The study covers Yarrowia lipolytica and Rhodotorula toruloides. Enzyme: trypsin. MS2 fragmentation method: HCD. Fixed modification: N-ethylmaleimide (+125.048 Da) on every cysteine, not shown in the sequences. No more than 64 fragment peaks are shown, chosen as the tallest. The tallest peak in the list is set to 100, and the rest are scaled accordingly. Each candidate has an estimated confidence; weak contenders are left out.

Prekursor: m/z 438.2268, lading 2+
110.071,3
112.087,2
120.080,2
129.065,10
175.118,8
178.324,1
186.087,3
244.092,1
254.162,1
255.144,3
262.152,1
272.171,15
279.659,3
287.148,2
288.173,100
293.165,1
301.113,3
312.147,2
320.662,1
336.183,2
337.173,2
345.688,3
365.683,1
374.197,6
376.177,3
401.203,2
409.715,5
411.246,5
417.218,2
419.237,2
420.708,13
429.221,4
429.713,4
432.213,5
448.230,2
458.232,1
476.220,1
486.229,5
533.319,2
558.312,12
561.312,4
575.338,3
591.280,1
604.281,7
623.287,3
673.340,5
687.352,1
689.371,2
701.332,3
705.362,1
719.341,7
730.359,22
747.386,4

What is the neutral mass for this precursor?
874.439 Da. Working: subtract the proton mass 1.00728 from the m/z, then multiply by 2.

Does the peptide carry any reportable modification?
No, nothing to report.

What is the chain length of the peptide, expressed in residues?
Its length is 8 residues.

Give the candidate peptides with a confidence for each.
GAGDFRPR - 99%

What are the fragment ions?
288.173 -> y4++; 730.359 -> y6-NH3; 272.171 -> y2; 558.312 -> y4-NH3; 129.065 -> b2; 175.118 -> y1; 604.281 -> b6; 374.197 -> y6++; 673.340 -> y5-NH3; 409.715 -> y7++; 411.246 -> y3-NH3; 747.386 -> y6; 429.713 -> prec-NH3++; 429.221 -> prec-H2O++; 186.087 -> b3; 575.338 -> y4; 345.688 -> y5++; 701.332 -> b7; 279.659 -> y4-NH3++; 255.144 -> y2-NH3; 301.113 -> b4; 120.080 -> imm F; 337.173 -> y5-NH3++; 401.203 -> y7-NH3++; 112.087 -> imm R-NH3; 254.162 -> y2-H2O; 365.683 -> y6-NH3++; 476.220 -> GDFR internal; 244.092 -> AGD internal

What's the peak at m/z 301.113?
At m/z 301.113 the ion is b4, which denotes the first 4 residues (GAGD), charge 1+.